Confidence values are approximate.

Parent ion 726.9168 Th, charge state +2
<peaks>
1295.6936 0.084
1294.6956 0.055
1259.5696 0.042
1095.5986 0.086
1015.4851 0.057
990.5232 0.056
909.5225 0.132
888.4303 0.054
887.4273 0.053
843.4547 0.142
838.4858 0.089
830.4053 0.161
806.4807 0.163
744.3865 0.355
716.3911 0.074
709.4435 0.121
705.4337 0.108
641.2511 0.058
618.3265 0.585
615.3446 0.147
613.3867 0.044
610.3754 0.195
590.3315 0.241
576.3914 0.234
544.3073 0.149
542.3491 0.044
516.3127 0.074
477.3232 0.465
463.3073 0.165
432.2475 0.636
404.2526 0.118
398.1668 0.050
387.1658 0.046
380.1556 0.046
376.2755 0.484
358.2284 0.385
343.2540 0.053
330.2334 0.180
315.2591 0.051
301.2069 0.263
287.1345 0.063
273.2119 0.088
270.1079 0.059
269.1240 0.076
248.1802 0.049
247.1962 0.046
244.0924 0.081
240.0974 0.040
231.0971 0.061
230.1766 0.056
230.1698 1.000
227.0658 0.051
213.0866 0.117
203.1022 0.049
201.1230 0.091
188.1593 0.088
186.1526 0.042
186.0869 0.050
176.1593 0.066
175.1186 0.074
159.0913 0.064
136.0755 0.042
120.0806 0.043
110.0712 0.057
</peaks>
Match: [TMT6plex]-QWAEVFSK[TMT6plex]
Confidence: confident, 99%
Other possibilities: none
Modified residues: a TMT 6/10/11-plex tag on the N-terminus and a TMT 6/10/11-plex tag on K8
Formula: C63[13C]8H107N13[15N]2O17
Calculated mass: 1451.8178 Da
Explained intensity: 44%
Bonds covered: 7 of 7
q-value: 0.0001
Order not fixed by the main ion series: none
Assignments: 120.0806 -> imm. F; 159.0913 -> imm. W; 230.1698 -> tag ion; 330.2334 -> a1; 358.2284 -> b1; 376.2755 -> y1; 387.1658 -> internal WAE; 463.3073 -> y2; 516.3127 -> a2; 544.3073 -> b2; 610.3754 -> y3; 615.3446 -> b3; 709.4435 -> y4; 716.3911 -> a4; 744.3865 -> b4; 838.4858 -> y5; 843.4547 -> b5; 909.5225 -> y6; 990.5232 -> b6; 1095.5986 -> y7

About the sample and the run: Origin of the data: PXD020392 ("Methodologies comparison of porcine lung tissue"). Derived from Sus scrofa domesticus. Conditions of this sample: material: lung tissue; tmt mix: control and hydrogen sulfide inhalation lung samples; fraction: fraction 4. The digestion used trypsin. Spectra were recorded on Orbitrap Fusion Lumos using HCD fragmentation.